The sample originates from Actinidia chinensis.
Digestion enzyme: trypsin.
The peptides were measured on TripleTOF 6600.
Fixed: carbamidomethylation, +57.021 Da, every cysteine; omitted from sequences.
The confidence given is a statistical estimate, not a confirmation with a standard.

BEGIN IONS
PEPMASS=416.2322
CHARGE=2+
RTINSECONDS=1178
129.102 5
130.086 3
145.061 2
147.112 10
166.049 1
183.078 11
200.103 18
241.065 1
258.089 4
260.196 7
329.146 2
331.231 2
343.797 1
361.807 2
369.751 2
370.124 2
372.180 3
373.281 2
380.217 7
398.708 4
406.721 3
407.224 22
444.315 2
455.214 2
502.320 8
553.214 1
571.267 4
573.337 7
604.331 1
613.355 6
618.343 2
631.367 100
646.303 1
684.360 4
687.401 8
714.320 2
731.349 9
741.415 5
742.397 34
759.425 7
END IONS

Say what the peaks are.
129.10 y1-18
130.09 y1-17
145.06 b2
147.11 y1
260.20 y2
331.23 y3
407.22 precursor-18^2
444.32 y4
687.40 y6

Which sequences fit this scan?
1. GSNEIALK: probable
Probably co-isolated: AQEELIK/2 at m/z 415.73, with b2 200.10, b3 329.15, y3 373.28, y4 502.32, b5 571.27, y5 631.37, y6 759.43